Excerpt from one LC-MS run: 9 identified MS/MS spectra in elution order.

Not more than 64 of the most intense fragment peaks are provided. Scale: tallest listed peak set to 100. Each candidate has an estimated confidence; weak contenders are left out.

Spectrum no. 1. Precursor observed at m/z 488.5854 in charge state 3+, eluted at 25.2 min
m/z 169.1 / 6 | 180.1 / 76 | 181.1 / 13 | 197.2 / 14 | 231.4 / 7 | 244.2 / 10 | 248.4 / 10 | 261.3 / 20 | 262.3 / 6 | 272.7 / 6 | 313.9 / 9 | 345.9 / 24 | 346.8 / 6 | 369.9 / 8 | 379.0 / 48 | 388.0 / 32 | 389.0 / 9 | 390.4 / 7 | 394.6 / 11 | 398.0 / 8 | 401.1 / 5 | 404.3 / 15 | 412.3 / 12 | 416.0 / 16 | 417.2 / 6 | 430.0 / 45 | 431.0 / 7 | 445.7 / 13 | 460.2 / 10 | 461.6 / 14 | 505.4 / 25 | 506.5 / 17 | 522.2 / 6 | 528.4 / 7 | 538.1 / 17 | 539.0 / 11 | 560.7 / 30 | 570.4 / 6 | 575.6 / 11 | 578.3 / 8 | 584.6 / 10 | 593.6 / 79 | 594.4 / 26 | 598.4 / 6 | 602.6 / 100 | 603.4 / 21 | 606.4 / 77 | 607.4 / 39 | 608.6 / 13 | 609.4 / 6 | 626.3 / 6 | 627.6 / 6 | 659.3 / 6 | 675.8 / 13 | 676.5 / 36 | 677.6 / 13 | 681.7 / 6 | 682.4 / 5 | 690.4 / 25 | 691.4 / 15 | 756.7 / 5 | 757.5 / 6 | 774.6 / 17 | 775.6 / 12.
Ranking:
1. LM[Oxidation]EGKDPATTGVTK, secure
Mods: oxidation on M2 | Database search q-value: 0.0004
Fragment matches:
y12^2: 602.6
y6: 606.4
b8^2: 430.0
y6+i: 607.4
y8^2: 388.0
y5: 505.4
b6: 690.4
b6^2: 345.9
b2: 261.3
y11^2: 538.1
y8: 774.6
y4: 404.3
b6+i: 691.4
y13^2: 675.8
b7^2: 394.6
y2: 248.4
b3: 390.4
y8-NH3: 757.5

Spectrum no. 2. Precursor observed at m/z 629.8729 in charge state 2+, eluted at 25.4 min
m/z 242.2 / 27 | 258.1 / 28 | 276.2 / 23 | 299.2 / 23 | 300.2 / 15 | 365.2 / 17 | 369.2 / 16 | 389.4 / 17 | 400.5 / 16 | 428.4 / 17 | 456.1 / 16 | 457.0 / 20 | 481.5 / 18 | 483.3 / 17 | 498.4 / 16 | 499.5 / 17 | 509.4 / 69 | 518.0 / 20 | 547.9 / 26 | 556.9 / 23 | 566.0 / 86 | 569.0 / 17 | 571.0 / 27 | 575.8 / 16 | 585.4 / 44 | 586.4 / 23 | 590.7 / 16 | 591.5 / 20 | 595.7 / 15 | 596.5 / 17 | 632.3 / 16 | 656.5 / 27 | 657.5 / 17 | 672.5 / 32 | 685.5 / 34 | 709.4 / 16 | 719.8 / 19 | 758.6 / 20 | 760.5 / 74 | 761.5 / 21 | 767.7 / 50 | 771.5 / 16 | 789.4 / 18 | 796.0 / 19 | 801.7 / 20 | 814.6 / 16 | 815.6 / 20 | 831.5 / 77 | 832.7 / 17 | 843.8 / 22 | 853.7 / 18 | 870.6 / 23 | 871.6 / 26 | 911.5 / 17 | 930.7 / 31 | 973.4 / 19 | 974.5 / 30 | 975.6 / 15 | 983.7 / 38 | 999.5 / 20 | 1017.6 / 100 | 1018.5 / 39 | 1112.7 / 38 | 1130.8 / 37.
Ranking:
1. KLSVAKNELEK, secure
Mods: none | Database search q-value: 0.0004
Fragment matches:
y9: 1017.6
y10^2: 566.0
y7: 831.5
y6: 760.5
y9^2: 509.4
y9+i: 1018.5
b9: 983.7
b10: 1112.7
y10: 1130.8
y8: 930.7
b2: 242.2
b10^2 or y10-H2O^2: 556.9
b8: 870.6
y2: 276.2
y6+i: 761.5
b5: 499.5
y7+i: 832.7
b4: 428.4
y3: 389.4
y5: 632.3
a4: 400.5

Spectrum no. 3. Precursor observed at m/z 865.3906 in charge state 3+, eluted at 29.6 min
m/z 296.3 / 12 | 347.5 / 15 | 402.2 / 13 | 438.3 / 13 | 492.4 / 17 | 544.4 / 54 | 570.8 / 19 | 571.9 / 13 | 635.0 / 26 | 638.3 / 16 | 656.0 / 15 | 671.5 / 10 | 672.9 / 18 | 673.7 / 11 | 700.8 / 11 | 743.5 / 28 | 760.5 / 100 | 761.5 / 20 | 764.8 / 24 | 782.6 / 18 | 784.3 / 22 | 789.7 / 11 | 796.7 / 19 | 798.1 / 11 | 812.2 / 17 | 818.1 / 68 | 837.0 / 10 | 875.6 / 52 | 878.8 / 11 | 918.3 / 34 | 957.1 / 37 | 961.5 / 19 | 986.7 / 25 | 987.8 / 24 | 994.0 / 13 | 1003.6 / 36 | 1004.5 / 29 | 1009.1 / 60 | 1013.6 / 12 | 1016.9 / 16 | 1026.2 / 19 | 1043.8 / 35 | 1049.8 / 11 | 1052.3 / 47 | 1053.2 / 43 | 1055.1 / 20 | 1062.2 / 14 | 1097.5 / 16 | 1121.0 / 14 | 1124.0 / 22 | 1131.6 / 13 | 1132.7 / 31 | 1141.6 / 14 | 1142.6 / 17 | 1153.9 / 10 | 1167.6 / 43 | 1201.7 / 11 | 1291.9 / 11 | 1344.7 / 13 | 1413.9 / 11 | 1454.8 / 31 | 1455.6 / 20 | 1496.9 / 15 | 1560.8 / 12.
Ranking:
1. [Acetyl]-TTSC[Carbamidomethyl]SSQVRQNYHQDSEAAINR, secure
Mods: acetylation on the N-terminus and carbamidomethylation on C4 | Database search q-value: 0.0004
Fragment matches:
y7: 760.5
y21^3: 818.1
y5: 544.4
y8: 875.6
y18^2: 1052.3
y9: 1003.6
b15^2: 918.3
b12: 1454.8
y9+i: 1004.5
y7-NH3: 743.5
y20^3: 784.3
b12+i: 1455.6
y7+i: 761.5
b13^2: 796.7
b16^2: 961.5
b17^2: 1026.2
y17^3: 672.9
b4: 492.4
y3: 402.2
b21-H2O^2: 1201.7
b20^2: 1153.9

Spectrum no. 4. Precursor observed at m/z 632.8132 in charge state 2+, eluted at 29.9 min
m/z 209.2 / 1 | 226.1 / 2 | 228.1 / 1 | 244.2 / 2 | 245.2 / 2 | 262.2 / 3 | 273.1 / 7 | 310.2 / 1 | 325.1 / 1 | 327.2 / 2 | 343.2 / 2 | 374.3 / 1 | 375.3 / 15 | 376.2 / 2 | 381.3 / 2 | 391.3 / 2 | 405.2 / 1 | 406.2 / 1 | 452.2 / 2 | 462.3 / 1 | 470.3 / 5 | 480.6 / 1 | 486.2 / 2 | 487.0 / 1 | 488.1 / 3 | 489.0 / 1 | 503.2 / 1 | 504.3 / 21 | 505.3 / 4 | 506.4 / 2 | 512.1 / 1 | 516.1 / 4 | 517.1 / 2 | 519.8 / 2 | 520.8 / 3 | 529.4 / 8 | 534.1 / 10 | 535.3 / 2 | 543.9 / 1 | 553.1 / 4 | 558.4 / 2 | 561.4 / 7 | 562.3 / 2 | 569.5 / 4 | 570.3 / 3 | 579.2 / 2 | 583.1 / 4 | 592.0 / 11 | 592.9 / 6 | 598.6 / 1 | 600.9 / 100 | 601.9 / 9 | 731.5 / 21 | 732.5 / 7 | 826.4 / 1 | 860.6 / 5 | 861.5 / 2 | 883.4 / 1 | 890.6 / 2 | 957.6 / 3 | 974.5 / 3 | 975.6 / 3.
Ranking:
1. [Acetyl]-TM[Oxidation]NEVKESLR, secure
Mods: acetylation on the N-terminus and oxidation on M2 | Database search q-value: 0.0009
Fragment matches:
y6: 731.5
y4: 504.3
y3: 375.3
b4: 534.1
y6+i: 732.5
b2-H2O: 273.1
y9^2: 561.4
y7: 860.6
b4-H2O: 516.1
y4+i: 505.3
y8: 974.5
y3+i: 376.2
y7+i: 861.5
b4+i: 535.3
b4-H2O+i: 517.1

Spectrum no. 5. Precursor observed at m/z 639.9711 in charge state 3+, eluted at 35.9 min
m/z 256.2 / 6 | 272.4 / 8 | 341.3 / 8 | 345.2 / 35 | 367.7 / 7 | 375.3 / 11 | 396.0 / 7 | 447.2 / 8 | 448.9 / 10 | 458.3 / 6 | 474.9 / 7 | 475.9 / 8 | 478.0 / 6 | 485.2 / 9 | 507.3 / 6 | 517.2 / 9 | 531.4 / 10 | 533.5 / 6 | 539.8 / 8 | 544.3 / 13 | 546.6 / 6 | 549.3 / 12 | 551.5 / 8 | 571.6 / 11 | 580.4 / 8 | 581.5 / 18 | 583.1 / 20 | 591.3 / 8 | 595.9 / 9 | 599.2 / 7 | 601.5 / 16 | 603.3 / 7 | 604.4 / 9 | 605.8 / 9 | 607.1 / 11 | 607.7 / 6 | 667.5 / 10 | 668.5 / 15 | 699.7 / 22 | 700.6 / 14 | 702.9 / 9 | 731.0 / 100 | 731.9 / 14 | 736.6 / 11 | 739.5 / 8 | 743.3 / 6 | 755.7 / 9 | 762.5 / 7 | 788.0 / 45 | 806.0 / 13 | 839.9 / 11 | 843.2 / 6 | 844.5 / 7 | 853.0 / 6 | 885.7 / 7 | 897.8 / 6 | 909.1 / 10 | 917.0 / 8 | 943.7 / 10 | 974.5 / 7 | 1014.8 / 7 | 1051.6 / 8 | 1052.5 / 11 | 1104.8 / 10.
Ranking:
1. TGWIGELGAM[Oxidation]RM[Oxidation]PSSHR, probable
Mods: oxidation on M10 and oxidation on M12 | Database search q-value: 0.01
Fragment matches:
y13^2: 731.0
b3: 345.2
y10^2: 581.5
b12^2: 668.5
y16^2: 909.1
y8^2 or b10^2: 517.2
b7-H2O: 739.5
b4: 458.3

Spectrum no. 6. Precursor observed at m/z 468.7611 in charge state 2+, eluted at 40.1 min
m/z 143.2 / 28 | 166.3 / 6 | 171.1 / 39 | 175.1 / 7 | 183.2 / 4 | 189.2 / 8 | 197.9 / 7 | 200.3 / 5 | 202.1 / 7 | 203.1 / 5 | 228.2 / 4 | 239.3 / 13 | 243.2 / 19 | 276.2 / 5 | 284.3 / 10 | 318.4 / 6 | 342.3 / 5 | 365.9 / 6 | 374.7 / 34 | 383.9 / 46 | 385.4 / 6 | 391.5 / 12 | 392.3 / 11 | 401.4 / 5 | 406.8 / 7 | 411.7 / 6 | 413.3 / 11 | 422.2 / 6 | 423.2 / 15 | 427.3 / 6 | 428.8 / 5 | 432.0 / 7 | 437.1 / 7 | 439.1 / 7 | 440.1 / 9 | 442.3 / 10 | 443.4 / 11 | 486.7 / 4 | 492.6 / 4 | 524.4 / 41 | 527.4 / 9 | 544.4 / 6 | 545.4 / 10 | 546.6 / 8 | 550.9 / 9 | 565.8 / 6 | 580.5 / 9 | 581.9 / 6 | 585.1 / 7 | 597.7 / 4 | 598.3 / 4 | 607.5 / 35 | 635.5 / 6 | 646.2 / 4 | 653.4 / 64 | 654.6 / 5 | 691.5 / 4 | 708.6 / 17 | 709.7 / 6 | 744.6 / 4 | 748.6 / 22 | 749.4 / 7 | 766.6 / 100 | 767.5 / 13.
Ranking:
1. AVLETFTR, secure
Mods: none | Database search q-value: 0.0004
Fragment matches:
y6: 766.6
y5: 653.4
y6^2: 383.9
y4: 524.4
b2: 171.1
a2: 143.2
y3: 423.2
y6+i: 767.5
b4: 413.3
b3: 284.3
y5-H2O: 635.5
y2: 276.2

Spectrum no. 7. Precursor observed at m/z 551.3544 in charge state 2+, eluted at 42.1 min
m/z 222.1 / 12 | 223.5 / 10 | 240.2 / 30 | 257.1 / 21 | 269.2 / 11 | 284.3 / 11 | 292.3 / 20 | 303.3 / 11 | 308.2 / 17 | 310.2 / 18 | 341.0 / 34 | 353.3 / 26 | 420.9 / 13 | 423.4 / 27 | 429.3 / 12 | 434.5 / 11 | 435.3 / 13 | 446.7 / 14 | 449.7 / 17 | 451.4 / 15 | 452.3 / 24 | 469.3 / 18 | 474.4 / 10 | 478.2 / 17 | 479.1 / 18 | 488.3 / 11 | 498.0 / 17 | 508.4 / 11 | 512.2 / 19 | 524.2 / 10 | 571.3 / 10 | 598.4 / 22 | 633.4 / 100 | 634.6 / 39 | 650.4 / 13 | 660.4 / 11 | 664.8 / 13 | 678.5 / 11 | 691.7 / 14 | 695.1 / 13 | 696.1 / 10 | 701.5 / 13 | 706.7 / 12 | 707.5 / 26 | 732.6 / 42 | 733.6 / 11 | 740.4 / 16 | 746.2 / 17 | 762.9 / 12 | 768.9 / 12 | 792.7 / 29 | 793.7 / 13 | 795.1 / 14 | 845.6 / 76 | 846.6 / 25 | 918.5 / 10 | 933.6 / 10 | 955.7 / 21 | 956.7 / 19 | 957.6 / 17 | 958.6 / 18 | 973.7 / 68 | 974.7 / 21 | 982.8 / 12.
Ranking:
1. KQLVPLLYK, secure
Mods: none | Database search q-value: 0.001
Fragment matches:
y5: 633.4
y7: 845.6
y8: 973.7
y6: 732.6
y5+i: 634.6
b2-NH3: 240.2
b7: 792.7
y3 or y7^2: 423.4
b3-NH3: 353.3
y7+i: 846.6
b4-NH3: 452.3
y8+i: 974.7
b2: 257.1
b8: 955.7
y2-H2O: 292.3
b4: 469.3
y2: 310.2
b4-H2O: 451.4
b7+i: 793.7
y6+i: 733.6

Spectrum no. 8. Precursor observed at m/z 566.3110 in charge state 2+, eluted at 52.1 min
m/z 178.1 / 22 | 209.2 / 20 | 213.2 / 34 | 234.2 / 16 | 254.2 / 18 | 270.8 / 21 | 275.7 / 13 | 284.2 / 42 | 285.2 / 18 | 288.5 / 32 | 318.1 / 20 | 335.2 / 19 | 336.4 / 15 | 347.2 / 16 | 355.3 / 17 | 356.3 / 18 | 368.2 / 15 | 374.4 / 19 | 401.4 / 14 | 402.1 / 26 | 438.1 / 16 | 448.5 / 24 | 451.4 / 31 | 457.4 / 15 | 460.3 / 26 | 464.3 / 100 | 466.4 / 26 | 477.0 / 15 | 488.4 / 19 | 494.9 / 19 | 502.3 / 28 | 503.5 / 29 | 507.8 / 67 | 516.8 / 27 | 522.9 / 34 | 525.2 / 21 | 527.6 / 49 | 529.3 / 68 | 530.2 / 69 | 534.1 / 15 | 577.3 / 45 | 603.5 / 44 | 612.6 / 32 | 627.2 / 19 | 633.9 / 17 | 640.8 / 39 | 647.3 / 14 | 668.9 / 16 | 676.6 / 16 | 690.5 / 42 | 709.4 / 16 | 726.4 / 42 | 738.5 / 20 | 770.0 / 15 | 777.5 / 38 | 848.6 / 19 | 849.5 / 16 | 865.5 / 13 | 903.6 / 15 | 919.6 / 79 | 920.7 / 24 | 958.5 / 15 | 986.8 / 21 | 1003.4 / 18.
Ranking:
1. VLAASLLEC[Carbamidomethyl]R, secure
Mods: carbamidomethylation on C9 | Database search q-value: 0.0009
Fragment matches:
y3: 464.3
y8: 919.6
y4: 577.3
b3: 284.2
y5: 690.5
y6: 777.5
b2: 213.2
y8^2: 460.3
y8+i: 920.7
y2-NH3: 318.1
y7: 848.6
y2: 335.2
b4: 355.3

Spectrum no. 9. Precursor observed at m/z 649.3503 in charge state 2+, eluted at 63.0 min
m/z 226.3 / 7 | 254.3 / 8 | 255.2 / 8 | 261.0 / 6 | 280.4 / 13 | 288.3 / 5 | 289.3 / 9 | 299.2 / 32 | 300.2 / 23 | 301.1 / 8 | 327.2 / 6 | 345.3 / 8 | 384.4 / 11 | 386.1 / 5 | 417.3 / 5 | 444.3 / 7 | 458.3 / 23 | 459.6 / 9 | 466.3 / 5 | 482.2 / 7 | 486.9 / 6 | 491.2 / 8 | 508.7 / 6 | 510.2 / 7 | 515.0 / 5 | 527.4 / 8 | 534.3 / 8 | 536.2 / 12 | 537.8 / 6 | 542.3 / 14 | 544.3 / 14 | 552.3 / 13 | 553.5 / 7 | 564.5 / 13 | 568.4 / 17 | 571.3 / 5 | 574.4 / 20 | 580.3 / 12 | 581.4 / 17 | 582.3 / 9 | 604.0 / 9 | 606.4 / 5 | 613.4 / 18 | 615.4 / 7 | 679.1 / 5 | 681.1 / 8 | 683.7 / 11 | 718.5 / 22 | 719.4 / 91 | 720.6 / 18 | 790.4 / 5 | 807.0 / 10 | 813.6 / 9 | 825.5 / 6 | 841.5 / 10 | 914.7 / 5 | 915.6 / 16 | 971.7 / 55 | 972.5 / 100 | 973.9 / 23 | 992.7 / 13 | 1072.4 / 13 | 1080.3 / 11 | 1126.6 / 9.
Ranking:
1. YYGPVPYGLIR, secure
Mods: none | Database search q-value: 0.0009
Fragment matches:
y9: 971.7
a2: 299.2
y4: 458.3
y6: 718.5
b5: 580.3
b3 or y3-NH3: 384.4
b2: 327.2
y8: 914.7
y2: 288.3

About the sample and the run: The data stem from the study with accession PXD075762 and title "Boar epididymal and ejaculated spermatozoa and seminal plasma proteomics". The sample originates from Sus scrofa domesticus. SDS protein extraction, SDS-PAGE (4-20%) cut into 20 bands, in-gel digestion, C18 zip-tip cleanup; nanoLC (PepMap C18 50 cm, 90 min gradient) on LTQ Orbitrap Velos, positive DDA top-20 CID. Sample details: strain: Pietrain; material: epididymal spermatozoa; health: mature fertile; fraction: gel band 16; extract: SDS extraction, SDS-PAGE in-gel tryptic digest. Protein cleavage by trypsin. The fragmentation method was CID, and the measurements were made on LTQ Orbitrap Velos. Fragments were measured at unit resolution, so match them within 0.5 m/z.